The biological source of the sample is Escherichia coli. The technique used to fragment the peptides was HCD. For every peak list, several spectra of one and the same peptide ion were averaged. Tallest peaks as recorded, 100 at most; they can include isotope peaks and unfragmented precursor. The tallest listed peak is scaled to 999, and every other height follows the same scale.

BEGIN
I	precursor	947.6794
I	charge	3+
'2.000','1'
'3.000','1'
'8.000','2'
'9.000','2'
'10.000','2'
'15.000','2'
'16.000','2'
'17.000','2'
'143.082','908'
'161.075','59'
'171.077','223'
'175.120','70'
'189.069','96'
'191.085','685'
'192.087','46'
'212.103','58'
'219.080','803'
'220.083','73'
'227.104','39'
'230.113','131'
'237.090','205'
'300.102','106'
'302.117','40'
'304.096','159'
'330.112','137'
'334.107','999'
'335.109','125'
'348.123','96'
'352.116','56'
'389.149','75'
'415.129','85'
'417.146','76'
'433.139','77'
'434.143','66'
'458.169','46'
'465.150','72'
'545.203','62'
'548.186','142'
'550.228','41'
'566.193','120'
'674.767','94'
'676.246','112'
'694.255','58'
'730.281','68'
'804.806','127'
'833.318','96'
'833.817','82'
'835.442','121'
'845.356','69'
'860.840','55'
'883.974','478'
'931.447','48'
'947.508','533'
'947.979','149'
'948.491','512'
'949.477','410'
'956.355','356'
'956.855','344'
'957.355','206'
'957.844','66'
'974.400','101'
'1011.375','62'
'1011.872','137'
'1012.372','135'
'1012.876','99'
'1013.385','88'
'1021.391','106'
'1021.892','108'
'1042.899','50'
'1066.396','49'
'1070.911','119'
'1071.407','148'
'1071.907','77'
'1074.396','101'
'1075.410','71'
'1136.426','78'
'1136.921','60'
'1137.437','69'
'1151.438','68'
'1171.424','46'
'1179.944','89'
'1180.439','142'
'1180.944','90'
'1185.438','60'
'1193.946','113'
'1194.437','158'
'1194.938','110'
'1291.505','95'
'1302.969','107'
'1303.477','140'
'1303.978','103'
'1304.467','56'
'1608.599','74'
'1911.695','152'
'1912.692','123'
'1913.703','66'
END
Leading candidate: SMDMTQPEGEHSAHEGMEGMEGMDMS
Certainty: highly likely
Modifications: none; Chemical formula: C109H169N31O46S6; Calculated mass: 2840.0162 Da; Explained intensity: 41%; Cleavages seen: 10 of 25; Residues whose order the peaks leave open: S1-M2, P7-G19, M20-E21, M25-S26
Assigned peaks:
161.075  int(GM-CO)
189.069  int(GM)
191.085  a2
192.087  a2 M+1
212.103  int(TQ-H2O)
219.080  b2
220.083  b2 M+1
227.104  int(PE)
230.113  int(TQ)
237.090  y2
304.096  int(GMD)
330.112  int(DMT-H2O)
334.107  b3
335.109  b3 M+1
348.123  int(DMT)
352.116  y3
433.139  int(EGMD)
465.150  b4
548.186  b5-H2O
550.228  int(PEGEH)
566.193  b5
676.246  b6-H2O
694.255  b6
1021.391  b19++
1021.892  b19++ M+1
1074.396  y20++
1151.438  b21++
1171.424  b22-NH3++
1179.944  b22++
1180.439  y22-NH3++
1180.944  y22-NH3++ M+1
1302.969  b24++
1303.477  b24++ M+1
1303.978  b24++ M+2
1304.467  b24++ M+3